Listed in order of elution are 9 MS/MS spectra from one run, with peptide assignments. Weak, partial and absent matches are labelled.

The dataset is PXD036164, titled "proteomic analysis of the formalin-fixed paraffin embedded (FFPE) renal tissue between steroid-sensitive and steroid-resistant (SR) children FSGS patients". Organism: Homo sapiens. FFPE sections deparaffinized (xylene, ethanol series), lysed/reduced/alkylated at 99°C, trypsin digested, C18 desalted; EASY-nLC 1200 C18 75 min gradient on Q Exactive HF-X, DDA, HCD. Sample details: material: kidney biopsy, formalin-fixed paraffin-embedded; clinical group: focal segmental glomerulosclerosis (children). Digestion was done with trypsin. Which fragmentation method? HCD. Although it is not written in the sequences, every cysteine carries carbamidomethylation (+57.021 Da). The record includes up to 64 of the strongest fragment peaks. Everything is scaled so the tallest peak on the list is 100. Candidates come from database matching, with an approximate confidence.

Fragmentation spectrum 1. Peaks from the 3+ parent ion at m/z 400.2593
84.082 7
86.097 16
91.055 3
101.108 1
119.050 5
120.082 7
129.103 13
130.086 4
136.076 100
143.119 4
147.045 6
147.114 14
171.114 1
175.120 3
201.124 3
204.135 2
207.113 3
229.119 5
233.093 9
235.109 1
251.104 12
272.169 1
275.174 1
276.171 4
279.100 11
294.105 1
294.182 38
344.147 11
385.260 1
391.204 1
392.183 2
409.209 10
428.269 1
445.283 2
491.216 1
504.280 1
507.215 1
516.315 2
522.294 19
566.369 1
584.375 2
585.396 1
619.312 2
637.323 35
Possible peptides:
  AGIK(me)VTVAGLAGK [unlikely]
Precursor neutral mass: 1197.756 Da
Ion assignments:
84.082 7 imm(K-NH3)
86.097 16 imm(L/I)
91.055 3 unknown
101.108 1 imm(K)
119.050 5 unknown
120.082 7 unknown
129.103 13 y1-H2O
130.086 4 y1-NH3
136.076 100 unknown
143.119 4 unknown
147.045 6 unknown
147.114 14 y1
171.114 1 unknown
175.120 3 unknown
201.124 3 unknown
204.135 2 y2
207.113 3 unknown
229.119 5 unknown
233.093 9 unknown
235.109 1 unknown
251.104 12 unknown
272.169 1 unknown
275.174 1 y3
276.171 4 unknown
279.100 11 unknown
294.105 1 unknown
294.182 38 unknown
344.147 11 unknown
385.260 1 unknown
391.204 1 unknown
392.183 2 unknown
409.209 10 unknown
428.269 1 unknown
445.283 2 y5
491.216 1 unknown
504.280 1 unknown
507.215 1 unknown
516.315 2 y6
522.294 19 unknown
566.369 1 b6-H2O
584.375 2 b6
585.396 1 unknown
619.312 2 unknown
637.323 35 unknown

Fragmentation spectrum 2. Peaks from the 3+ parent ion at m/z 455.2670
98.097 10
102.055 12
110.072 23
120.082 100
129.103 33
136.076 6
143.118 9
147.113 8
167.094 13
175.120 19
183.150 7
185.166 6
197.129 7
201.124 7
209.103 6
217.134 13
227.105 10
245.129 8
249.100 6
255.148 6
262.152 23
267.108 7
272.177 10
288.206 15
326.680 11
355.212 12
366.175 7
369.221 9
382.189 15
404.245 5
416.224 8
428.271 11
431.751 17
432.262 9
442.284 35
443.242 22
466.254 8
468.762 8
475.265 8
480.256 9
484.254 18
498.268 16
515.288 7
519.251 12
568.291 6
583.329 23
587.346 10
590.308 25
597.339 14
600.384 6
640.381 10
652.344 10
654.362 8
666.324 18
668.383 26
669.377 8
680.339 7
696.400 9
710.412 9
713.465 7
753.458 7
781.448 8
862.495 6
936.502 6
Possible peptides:
  KWLPELVE(me)HAK [likely]
Precursor neutral mass: 1362.779 Da
Ion assignments:
98.097 10 unknown
102.055 12 imm(E)
110.072 23 imm(H)
120.082 100 unknown
129.103 33 y1-H2O
136.076 6 unknown
143.118 9 unknown
147.113 8 y1
167.094 13 unknown
175.120 19 unknown
183.150 7 unknown
185.166 6 unknown
197.129 7 unknown
201.124 7 y2-NH3
209.103 6 unknown
217.134 13 unknown
227.105 10 unknown
245.129 8 unknown
249.100 6 unknown
255.148 6 unknown
262.152 23 unknown
267.108 7 unknown
272.177 10 unknown
288.206 15 unknown
326.680 11 unknown
355.212 12 y3
366.175 7 unknown
369.221 9 unknown
382.189 15 unknown
404.245 5 unknown
416.224 8 unknown
428.271 11 b3
431.751 17 unknown
432.262 9 unknown
442.284 35 unknown
443.242 22 unknown
466.254 8 unknown
468.762 8 y8++
475.265 8 unknown
480.256 9 y4-H2O
484.254 18 unknown
498.268 16 y4
515.288 7 unknown
519.251 12 unknown
568.291 6 unknown
583.329 23 unknown
587.346 10 unknown
590.308 25 unknown
597.339 14 y5
600.384 6 unknown
640.381 10 unknown
652.344 10 unknown
654.362 8 b5
666.324 18 unknown
668.383 26 unknown
669.377 8 unknown
680.339 7 unknown
696.400 9 unknown
710.412 9 y6
713.465 7 unknown
753.458 7 unknown
781.448 8 unknown
862.495 6 unknown
936.502 6 y8

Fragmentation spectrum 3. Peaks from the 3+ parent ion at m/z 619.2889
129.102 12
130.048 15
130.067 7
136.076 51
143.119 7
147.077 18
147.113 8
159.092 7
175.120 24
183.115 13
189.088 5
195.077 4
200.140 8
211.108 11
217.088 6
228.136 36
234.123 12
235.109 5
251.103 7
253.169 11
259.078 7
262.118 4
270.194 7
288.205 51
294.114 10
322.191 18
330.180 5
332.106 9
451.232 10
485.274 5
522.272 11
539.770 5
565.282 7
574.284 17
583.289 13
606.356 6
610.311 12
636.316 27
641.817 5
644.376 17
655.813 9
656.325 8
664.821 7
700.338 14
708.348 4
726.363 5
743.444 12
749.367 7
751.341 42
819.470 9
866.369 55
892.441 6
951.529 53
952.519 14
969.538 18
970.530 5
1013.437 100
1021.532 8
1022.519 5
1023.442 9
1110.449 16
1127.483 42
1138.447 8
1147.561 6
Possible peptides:
  E(me)THKPLGDWSYAYM(ox)Q [unlikely]
  ETHK(me)PLGDWSYAYM(ox)Q [unlikely]
  ETHKPLGD(me)WSYAYM(ox)Q [unlikely]
Precursor neutral mass: 1854.845 Da
Ion assignments (best match):
129.102 12 unknown
130.048 15 y1-NH3
130.067 7 unknown
136.076 51 imm(Y)
143.119 7 unknown
147.077 18 y1
147.113 8 unknown
159.092 7 imm(W)
175.120 24 unknown
183.115 13 unknown
189.088 5 unknown
195.077 4 unknown
200.140 8 unknown
211.108 11 unknown
217.088 6 unknown
228.136 36 unknown
234.123 12 unknown
235.109 5 unknown
251.103 7 unknown
253.169 11 unknown
259.078 7 unknown
262.118 4 unknown
270.194 7 unknown
288.205 51 unknown
294.114 10 y2
322.191 18 unknown
330.180 5 unknown
332.106 9 unknown
451.232 10 unknown
485.274 5 unknown
522.272 11 unknown
539.770 5 b9++
565.282 7 unknown
574.284 17 b10-H2O++
583.289 13 b10++
606.356 6 unknown
610.311 12 unknown
636.316 27 unknown
641.817 5 unknown
644.376 17 unknown
655.813 9 b11-H2O++
656.325 8 unknown
664.821 7 b11++
700.338 14 b12++
708.348 4 unknown
726.363 5 unknown
743.444 12 unknown
749.367 7 unknown
751.341 42 unknown
819.470 9 unknown
866.369 55 unknown
892.441 6 unknown
951.529 53 unknown
952.519 14 unknown
969.538 18 unknown
970.530 5 unknown
1013.437 100 unknown
1021.532 8 unknown
1022.519 5 unknown
1023.442 9 unknown
1110.449 16 unknown
1127.483 42 unknown
1138.447 8 unknown
1147.561 6 b10-H2O

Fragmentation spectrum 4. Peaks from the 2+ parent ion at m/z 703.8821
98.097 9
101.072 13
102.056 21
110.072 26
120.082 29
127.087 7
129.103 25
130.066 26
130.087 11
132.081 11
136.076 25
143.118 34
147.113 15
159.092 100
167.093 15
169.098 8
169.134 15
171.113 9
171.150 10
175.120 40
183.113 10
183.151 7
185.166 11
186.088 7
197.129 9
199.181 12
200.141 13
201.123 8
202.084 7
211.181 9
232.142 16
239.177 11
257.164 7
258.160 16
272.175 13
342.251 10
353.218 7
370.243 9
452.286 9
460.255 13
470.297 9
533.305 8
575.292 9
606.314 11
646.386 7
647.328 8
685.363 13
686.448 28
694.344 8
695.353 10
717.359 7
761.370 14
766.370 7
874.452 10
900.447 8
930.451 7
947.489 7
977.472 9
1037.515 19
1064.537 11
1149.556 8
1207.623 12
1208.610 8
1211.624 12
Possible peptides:
  GK(me)GIYLWDVEGR [probable]
Chemical formula: C65H99N17O18 | Protein: Ornithine aminotransferase, mitochondrial (OAT, P04181) | Precursor neutral mass: 1405.750 Da
Ion assignments:
98.097 9 unknown
101.072 13 unknown
102.056 21 imm(E)
110.072 26 unknown
120.082 29 unknown
127.087 7 unknown
129.103 25 unknown
130.066 26 unknown
130.087 11 unknown
132.081 11 unknown
136.076 25 imm(Y)
143.118 34 unknown
147.113 15 unknown
159.092 100 imm(W)
167.093 15 unknown
169.098 8 unknown
169.134 15 unknown
171.113 9 unknown
171.150 10 unknown
175.120 40 y1
183.113 10 b2-NH3
183.151 7 unknown
185.166 11 unknown
186.088 7 unknown
197.129 9 unknown
199.181 12 unknown
200.141 13 b2
201.123 8 unknown
202.084 7 unknown
211.181 9 unknown
232.142 16 y2
239.177 11 unknown
257.164 7 b3
258.160 16 unknown
272.175 13 unknown
342.251 10 a4
353.218 7 b4-NH3
370.243 9 b4
452.286 9 unknown
460.255 13 y4
470.297 9 unknown
533.305 8 b5
575.292 9 y5
606.314 11 unknown
646.386 7 b6
647.328 8 unknown
685.363 13 unknown
686.448 28 unknown
694.344 8 unknown
695.353 10 p-NH3++
717.359 7 unknown
761.370 14 y6
766.370 7 unknown
874.452 10 y7
900.447 8 unknown
930.451 7 unknown
947.489 7 b8
977.472 9 unknown
1037.515 19 y8
1064.537 11 unknown
1149.556 8 unknown
1207.623 12 y10
1208.610 8 unknown
1211.624 12 unknown

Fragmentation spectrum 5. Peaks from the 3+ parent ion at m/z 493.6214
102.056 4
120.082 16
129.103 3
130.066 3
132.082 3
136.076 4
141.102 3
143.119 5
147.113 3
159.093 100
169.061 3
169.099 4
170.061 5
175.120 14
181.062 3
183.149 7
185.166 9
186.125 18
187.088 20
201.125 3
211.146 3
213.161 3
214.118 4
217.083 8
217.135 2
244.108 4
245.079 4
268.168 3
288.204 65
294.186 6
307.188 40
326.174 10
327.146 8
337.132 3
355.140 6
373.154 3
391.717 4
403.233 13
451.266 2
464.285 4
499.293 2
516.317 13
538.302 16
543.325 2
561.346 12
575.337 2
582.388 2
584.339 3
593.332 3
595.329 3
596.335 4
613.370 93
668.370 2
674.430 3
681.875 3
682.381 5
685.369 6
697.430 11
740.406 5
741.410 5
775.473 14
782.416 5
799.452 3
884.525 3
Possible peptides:
  LAK(me2)LQDPFSLYR [unlikely]
Precursor neutral mass: 1477.842 Da
Ion assignments:
102.056 4 unknown
120.082 16 imm(F)
129.103 3 unknown
130.066 3 unknown
132.082 3 unknown
136.076 4 imm(Y)
141.102 3 unknown
143.119 5 unknown
147.113 3 unknown
159.093 100 unknown
169.061 3 unknown
169.099 4 unknown
170.061 5 unknown
175.120 14 y1
181.062 3 unknown
183.149 7 unknown
185.166 9 unknown
186.125 18 unknown
187.088 20 unknown
201.125 3 unknown
211.146 3 unknown
213.161 3 unknown
214.118 4 unknown
217.083 8 unknown
217.135 2 unknown
244.108 4 unknown
245.079 4 unknown
268.168 3 unknown
288.204 65 unknown
294.186 6 unknown
307.188 40 unknown
326.174 10 unknown
327.146 8 unknown
337.132 3 unknown
355.140 6 unknown
373.154 3 unknown
391.717 4 y6++
403.233 13 unknown
451.266 2 y3
464.285 4 unknown
499.293 2 unknown
516.317 13 unknown
538.302 16 y4
543.325 2 unknown
561.346 12 unknown
575.337 2 unknown
582.388 2 b5
584.339 3 unknown
593.332 3 unknown
595.329 3 unknown
596.335 4 unknown
613.370 93 unknown
668.370 2 unknown
674.430 3 unknown
681.875 3 unknown
682.381 5 unknown
685.369 6 y5
697.430 11 b6
740.406 5 unknown
741.410 5 unknown
775.473 14 unknown
782.416 5 y6
799.452 3 unknown
884.525 3 unknown

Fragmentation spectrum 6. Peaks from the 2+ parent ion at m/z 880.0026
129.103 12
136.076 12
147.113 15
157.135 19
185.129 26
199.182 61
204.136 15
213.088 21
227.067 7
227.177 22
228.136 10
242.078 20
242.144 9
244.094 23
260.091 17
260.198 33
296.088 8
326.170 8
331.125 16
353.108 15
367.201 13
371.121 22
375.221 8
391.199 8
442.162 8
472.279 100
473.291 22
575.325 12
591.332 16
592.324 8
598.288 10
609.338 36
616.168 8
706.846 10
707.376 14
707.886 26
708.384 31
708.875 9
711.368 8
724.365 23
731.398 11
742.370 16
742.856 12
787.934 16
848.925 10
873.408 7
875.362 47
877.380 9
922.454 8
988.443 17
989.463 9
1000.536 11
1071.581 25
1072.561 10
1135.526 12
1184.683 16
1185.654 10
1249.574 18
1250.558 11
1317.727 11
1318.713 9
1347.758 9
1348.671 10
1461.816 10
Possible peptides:
  AILNYIASK(me2)YNLYGK [likely]
Precursor neutral mass: 1757.991 Da
Ion assignments:
129.103 12 y1-H2O
136.076 12 imm(Y)
147.113 15 y1
157.135 19 a2
185.129 26 b2
199.182 61 unknown
204.136 15 y2
213.088 21 unknown
227.067 7 unknown
227.177 22 unknown
228.136 10 unknown
242.078 20 unknown
242.144 9 unknown
244.094 23 unknown
260.091 17 unknown
260.198 33 unknown
296.088 8 unknown
326.170 8 unknown
331.125 16 unknown
353.108 15 unknown
367.201 13 y3
371.121 22 unknown
375.221 8 unknown
391.199 8 unknown
442.162 8 unknown
472.279 100 unknown
473.291 22 unknown
575.325 12 b5
591.332 16 unknown
592.324 8 unknown
598.288 10 unknown
609.338 36 unknown
616.168 8 unknown
706.846 10 unknown
707.376 14 unknown
707.886 26 unknown
708.384 31 unknown
708.875 9 unknown
711.368 8 unknown
724.365 23 unknown
731.398 11 y12++
742.370 16 unknown
742.856 12 unknown
787.934 16 y13++
848.925 10 unknown
873.408 7 unknown
875.362 47 unknown
877.380 9 unknown
922.454 8 unknown
988.443 17 unknown
989.463 9 unknown
1000.536 11 y8
1071.581 25 y9
1072.561 10 unknown
1135.526 12 unknown
1184.683 16 y10
1185.654 10 unknown
1249.574 18 unknown
1250.558 11 unknown
1317.727 11 unknown
1318.713 9 unknown
1347.758 9 y11
1348.671 10 unknown
1461.816 10 unknown

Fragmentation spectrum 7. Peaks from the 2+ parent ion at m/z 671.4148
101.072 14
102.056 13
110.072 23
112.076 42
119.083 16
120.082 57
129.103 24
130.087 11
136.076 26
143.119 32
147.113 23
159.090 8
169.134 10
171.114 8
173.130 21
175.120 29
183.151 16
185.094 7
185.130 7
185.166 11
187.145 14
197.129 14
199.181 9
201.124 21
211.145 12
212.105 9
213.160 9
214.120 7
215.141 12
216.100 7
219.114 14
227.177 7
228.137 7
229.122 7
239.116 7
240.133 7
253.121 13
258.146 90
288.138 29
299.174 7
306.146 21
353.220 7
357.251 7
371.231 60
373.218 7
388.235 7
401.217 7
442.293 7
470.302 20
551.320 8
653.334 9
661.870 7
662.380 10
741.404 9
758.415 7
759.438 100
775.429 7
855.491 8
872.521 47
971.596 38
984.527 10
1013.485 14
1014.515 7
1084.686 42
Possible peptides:
  TK(fo)LVLPSLISSR [likely]
  (fo)-TKLVLPSLISSR [unlikely]
Protein: Methanethiol oxidase (SELENBP1, Q13228) | Precursor neutral mass: 1340.815 Da
Ion assignments (best match):
101.072 14 unknown
102.056 13 unknown
110.072 23 unknown
112.076 42 unknown
119.083 16 unknown
120.082 57 unknown
129.103 24 unknown
130.087 11 unknown
136.076 26 unknown
143.119 32 unknown
147.113 23 unknown
159.090 8 unknown
169.134 10 unknown
171.114 8 unknown
173.130 21 unknown
175.120 29 y1
183.151 16 unknown
185.094 7 unknown
185.130 7 unknown
185.166 11 unknown
187.145 14 unknown
197.129 14 unknown
199.181 9 unknown
201.124 21 unknown
211.145 12 unknown
212.105 9 unknown
213.160 9 unknown
214.120 7 unknown
215.141 12 unknown
216.100 7 unknown
219.114 14 unknown
227.177 7 unknown
228.137 7 unknown
229.122 7 unknown
239.116 7 unknown
240.133 7 b2-H2O
253.121 13 unknown
258.146 90 b2
288.138 29 unknown
299.174 7 unknown
306.146 21 unknown
353.220 7 b3-H2O
357.251 7 unknown
371.231 60 b3
373.218 7 unknown
388.235 7 unknown
401.217 7 unknown
442.293 7 unknown
470.302 20 b4
551.320 8 unknown
653.334 9 unknown
661.870 7 unknown
662.380 10 y6
741.404 9 unknown
758.415 7 unknown
759.438 100 y7
775.429 7 unknown
855.491 8 y8-NH3
872.521 47 y8
971.596 38 y9
984.527 10 unknown
1013.485 14 unknown
1014.515 7 unknown
1084.686 42 y10

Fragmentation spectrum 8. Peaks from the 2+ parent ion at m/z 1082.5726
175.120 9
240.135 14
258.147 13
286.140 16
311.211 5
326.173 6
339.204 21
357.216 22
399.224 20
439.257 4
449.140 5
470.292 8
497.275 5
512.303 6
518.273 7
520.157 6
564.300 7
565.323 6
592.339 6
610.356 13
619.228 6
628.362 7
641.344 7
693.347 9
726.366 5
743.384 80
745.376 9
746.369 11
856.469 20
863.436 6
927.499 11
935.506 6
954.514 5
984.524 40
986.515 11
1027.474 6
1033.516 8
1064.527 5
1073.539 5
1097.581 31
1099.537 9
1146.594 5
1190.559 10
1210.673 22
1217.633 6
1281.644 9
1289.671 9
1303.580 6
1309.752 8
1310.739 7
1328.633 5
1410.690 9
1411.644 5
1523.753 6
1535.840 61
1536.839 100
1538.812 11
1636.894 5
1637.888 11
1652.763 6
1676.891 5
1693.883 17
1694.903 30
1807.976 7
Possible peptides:
  K(fo)ELLELEALSM(ox)AVESTGTAK [possible]
Precursor neutral mass: 2163.131 Da
Ion assignments:
175.120 9 unknown
240.135 14 unknown
258.147 13 a2
286.140 16 b2
311.211 5 unknown
326.173 6 unknown
339.204 21 unknown
357.216 22 unknown
399.224 20 b3
439.257 4 unknown
449.140 5 unknown
470.292 8 unknown
497.275 5 unknown
512.303 6 b4
518.273 7 unknown
520.157 6 unknown
564.300 7 y6
565.323 6 unknown
592.339 6 unknown
610.356 13 unknown
619.228 6 unknown
628.362 7 unknown
641.344 7 b5
693.347 9 y7
726.366 5 unknown
743.384 80 unknown
745.376 9 unknown
746.369 11 unknown
856.469 20 unknown
863.436 6 y9
927.499 11 unknown
935.506 6 unknown
954.514 5 b8
984.524 40 unknown
986.515 11 unknown
1027.474 6 unknown
1033.516 8 y11-CH4SO
1064.527 5 unknown
1073.539 5 p-H2O++
1097.581 31 unknown
1099.537 9 unknown
1146.594 5 unknown
1190.559 10 unknown
1210.673 22 unknown
1217.633 6 y13-CH4SO
1281.644 9 y13
1289.671 9 unknown
1303.580 6 unknown
1309.752 8 unknown
1310.739 7 unknown
1328.633 5 unknown
1410.690 9 y14
1411.644 5 unknown
1523.753 6 y15
1535.840 61 unknown
1536.839 100 unknown
1538.812 11 unknown
1636.894 5 unknown
1637.888 11 unknown
1652.763 6 unknown
1676.891 5 unknown
1693.883 17 unknown
1694.903 30 unknown
1807.976 7 unknown

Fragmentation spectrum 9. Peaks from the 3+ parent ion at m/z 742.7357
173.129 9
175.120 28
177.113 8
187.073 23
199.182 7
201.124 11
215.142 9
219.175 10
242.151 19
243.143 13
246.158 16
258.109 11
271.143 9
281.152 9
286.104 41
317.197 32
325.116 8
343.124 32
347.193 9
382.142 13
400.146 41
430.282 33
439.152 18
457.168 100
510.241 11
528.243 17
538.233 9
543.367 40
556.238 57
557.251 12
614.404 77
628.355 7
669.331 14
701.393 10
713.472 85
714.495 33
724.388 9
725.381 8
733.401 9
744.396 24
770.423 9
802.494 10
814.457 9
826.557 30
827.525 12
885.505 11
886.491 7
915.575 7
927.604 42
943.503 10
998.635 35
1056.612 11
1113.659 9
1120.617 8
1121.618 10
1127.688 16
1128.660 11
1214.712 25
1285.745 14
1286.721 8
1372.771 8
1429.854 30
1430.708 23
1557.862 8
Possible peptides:
  (fo)-AGEGGGVIQGSASEATLVALLAAR [probable]
Chemical formula: C94H160N28O34 | Protein: Aromatic-L-amino-acid decarboxylase (DDC, P20711) | Precursor neutral mass: 2225.185 Da
Ion assignments:
173.129 9 unknown
175.120 28 y1
177.113 8 unknown
187.073 23 GE internal
199.182 7 unknown
201.124 11 unknown
215.142 9 TL internal
219.175 10 unknown
242.151 19 IQ internal
243.143 13 unknown
246.158 16 y2
258.109 11 a3
271.143 9 GGGV internal
281.152 9 unknown
286.104 41 b3
317.197 32 y3
325.116 8 b4-H2O
343.124 32 b4
347.193 9 unknown
382.142 13 b5-H2O
400.146 41 b5
430.282 33 y4
439.152 18 b6-H2O
457.168 100 b6
510.241 11 unknown
528.243 17 a7
538.233 9 b7-H2O
543.367 40 y5
556.238 57 b7
557.251 12 unknown
614.404 77 y6
628.355 7 unknown
669.331 14 b8
701.393 10 unknown
713.472 85 y7
714.495 33 unknown
724.388 9 unknown
725.381 8 unknown
733.401 9 unknown
744.396 24 unknown
770.423 9 y16-H2O++
802.494 10 unknown
814.457 9 unknown
826.557 30 y8
827.525 12 unknown
885.505 11 y18++
886.491 7 unknown
915.575 7 unknown
927.604 42 y9
943.503 10 unknown
998.635 35 y10
1056.612 11 unknown
1113.659 9 unknown
1120.617 8 unknown
1121.618 10 unknown
1127.688 16 y11
1128.660 11 unknown
1214.712 25 y12
1285.745 14 y13
1286.721 8 unknown
1372.771 8 y14
1429.854 30 unknown
1430.708 23 unknown
1557.862 8 y16